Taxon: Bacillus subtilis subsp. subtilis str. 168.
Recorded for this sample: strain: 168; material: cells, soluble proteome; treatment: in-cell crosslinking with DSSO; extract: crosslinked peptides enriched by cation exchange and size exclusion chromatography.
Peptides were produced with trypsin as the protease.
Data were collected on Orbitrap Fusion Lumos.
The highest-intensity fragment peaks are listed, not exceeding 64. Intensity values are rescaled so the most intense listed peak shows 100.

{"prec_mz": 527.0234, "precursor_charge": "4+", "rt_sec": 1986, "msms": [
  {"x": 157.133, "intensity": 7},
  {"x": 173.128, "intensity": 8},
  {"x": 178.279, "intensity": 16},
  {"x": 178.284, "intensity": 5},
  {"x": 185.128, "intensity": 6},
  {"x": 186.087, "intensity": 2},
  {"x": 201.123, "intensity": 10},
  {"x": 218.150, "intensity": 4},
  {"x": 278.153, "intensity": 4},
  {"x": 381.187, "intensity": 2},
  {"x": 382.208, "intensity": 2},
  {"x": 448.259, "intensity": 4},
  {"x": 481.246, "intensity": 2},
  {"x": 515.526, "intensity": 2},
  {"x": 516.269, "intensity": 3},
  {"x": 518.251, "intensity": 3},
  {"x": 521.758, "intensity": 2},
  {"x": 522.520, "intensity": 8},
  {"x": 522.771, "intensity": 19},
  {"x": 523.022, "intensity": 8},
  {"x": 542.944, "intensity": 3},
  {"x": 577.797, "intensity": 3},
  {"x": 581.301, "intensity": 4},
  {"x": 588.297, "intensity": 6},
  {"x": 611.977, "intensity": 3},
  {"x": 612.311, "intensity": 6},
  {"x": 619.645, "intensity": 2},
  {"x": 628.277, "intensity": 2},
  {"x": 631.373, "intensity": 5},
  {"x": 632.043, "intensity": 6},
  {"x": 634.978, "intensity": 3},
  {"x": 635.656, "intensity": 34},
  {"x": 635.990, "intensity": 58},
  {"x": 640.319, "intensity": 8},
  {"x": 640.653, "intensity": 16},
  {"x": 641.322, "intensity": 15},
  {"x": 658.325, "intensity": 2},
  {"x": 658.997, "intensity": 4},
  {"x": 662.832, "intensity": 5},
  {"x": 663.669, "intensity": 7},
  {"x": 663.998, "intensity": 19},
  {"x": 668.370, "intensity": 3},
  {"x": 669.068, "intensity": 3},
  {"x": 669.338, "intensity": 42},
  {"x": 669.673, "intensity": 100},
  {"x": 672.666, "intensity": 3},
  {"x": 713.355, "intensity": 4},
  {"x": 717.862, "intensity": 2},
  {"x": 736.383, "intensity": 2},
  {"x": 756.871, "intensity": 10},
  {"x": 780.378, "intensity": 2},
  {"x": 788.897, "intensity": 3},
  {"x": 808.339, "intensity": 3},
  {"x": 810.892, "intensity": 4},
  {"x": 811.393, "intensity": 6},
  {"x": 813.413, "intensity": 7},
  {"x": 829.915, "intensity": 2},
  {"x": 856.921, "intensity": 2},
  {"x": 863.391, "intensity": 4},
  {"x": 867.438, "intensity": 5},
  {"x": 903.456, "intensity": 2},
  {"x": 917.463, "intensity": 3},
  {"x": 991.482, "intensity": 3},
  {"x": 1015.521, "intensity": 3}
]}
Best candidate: VTAAHISTYGIKNDADVMAK
Certainty: confident, 99%
Modifications: none | Formula: C91H149N25O30S | Theoretical neutral mass: 2104.0623 Da | Error: +1.0 ppm | Backbone bonds with an ion: 14 of 19 | Protein match: UDP-N-acetylmuramoyl-L-alanyl-D-glutamate--2,6-diaminopimelate ligase (murE, Q03523) | Location: 252-271 | Measured neutral mass: 2104.064 Da | Residues the ladder does not order: G10-I11, N13-D14, A15-D16, V17-M18, A19-K20
Ions assigned: 173.128 is a2, 201.123 is b2, 218.150 is y2, 381.187 is internal TAAH, 382.208 is b8-H2O^2, 448.259 is y4, 522.520 is p-H2O^4, 522.771 is p-NH3^4, 523.022 is p-NH3^4 isotope, 581.301 is y11^2, 588.297 is y16^3, 611.977 is y17^3, 635.656 is y18^3, 635.990 is y18^3 isotope, 662.832 is y12^2, 669.338 is y19^3, 669.673 is y19^3 isotope, 713.355 is y13^2, 736.383 is b14^2, 756.871 is y14^2, 813.413 is y15^2, 863.391 is y8, 917.463 is y17^2, 991.482 is y9